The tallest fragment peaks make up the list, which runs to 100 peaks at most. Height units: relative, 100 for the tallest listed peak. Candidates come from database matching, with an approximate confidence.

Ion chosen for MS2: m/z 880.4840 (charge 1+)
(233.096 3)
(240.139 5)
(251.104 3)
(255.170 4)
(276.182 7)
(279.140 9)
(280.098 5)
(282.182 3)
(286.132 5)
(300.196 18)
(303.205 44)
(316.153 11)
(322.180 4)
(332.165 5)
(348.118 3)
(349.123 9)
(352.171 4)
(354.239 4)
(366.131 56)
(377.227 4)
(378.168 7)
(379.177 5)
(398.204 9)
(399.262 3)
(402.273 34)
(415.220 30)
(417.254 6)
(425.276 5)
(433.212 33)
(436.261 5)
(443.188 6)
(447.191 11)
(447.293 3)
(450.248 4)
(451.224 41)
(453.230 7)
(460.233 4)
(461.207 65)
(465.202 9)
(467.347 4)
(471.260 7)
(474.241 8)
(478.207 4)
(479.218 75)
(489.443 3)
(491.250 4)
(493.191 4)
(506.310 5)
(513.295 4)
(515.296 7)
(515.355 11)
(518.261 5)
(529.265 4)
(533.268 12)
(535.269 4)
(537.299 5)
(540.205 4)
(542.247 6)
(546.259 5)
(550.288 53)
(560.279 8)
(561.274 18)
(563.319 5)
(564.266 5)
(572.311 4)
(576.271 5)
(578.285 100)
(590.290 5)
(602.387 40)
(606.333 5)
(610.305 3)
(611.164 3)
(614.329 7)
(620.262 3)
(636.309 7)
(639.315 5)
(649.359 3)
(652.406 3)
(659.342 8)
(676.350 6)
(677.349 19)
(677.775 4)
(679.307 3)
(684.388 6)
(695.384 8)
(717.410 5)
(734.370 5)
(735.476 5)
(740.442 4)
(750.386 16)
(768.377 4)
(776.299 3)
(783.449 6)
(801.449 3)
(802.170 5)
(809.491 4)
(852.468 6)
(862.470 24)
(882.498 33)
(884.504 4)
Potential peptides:
1. YDSLVVGK 99%
PTMs: none; Precursor error: +7.4 ppm; Intensity explained: 58%; Backbone bonds with an ion: 7 of 7; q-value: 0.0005; Protein: Cdc42 effector protein 1 (CDC42EP1, Q00587); Position in protein: 130-137; Protein's organism: Homo sapiens; Measured neutral mass: 879.477 Da; Order taken from the database: none
Peak annotations:
303.205 y_3
402.273 y_4
515.355 y_5
602.387 y_6
717.410 y_7
366.131 b_3
479.218 b_4
578.285 b_5
677.349 b_6
734.370 b_7
461.207 b_4-H2O
560.279 b_5-H2O
659.342 b_6-H2O
251.104 a_2
451.224 a_4
550.288 a_5
649.359 a_6
862.470 p-H2O
282.182 internal-SLV-H2O
300.196 internal-SLV
316.153 internal-DSL
399.262 internal-SLVV
415.220 internal-DSLV

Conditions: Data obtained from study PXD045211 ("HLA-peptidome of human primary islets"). The material is from Homo sapiens. A protease was not used on the sample before the peptides were measured. What were the spectra measured on? timsTOF SCP.